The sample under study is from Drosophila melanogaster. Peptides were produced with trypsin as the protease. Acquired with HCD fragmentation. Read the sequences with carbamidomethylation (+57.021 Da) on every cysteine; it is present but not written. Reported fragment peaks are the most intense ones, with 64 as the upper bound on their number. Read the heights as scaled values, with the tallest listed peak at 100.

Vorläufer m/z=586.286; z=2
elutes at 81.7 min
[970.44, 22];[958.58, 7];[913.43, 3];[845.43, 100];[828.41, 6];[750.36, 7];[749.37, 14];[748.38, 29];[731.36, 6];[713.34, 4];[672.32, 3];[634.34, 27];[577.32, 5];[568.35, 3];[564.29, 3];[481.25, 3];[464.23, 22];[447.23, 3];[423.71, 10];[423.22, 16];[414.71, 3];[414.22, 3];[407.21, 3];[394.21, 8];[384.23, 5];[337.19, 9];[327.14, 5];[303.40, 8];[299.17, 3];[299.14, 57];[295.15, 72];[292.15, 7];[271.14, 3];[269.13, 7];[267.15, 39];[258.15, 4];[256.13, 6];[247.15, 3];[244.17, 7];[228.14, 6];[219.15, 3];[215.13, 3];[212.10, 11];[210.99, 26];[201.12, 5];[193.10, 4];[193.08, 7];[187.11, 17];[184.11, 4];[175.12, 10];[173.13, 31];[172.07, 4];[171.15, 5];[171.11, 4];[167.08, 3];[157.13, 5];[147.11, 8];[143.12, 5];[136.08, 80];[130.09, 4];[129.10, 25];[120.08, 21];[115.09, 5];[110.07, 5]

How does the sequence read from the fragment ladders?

For the precursor at m/z 586.286 in charge state 2+, the neutral mass is 1170.557 Da.

From the C-terminus, the y series, with water plus one proton (19.018) as its origin:
y1 175.12: +156.10 = R
y3 407.21: +232.09 = a mass that would fit M + T
y4 464.23: +57.02 = G
y5 577.32: +113.09 = L/I
y6 634.34: +57.02 = G
y7 748.38: +114.04 = N
y8 845.43: +97.05 = P
What is left from the last y ion to MH+: 326.13 = a gap consistent with Y + Y

So far the sequence reads (326.13 Da)PNGLG(232.09 Da)R, with masses in place of the unread parts. Each L may be isoleucine.

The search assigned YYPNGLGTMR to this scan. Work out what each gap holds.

The gap of 326.13 is YY, calculated 326.127.
The gap of 232.09 is TM, calculated 232.088.
Total: 1170.549 Da calculated, 1170.557 Da from the precursor.

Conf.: 99%
Peak assignments:
175.12,y1
407.21,y3
464.23,y4
577.32,y5
634.34,y6
748.38,y7
845.43,y8
423.22,y8++
327.14,b2
731.36,y7-NH3
828.41,y8-NH3
414.22,y8-H2O++
414.71,y8-NH3++
299.14,a2
143.12,internal GL-CO
171.11,internal GL
172.07,internal NG
184.11,internal PN-CO
212.10,internal PN
228.14,internal GLG
269.13,internal PNG
136.08,immonium Y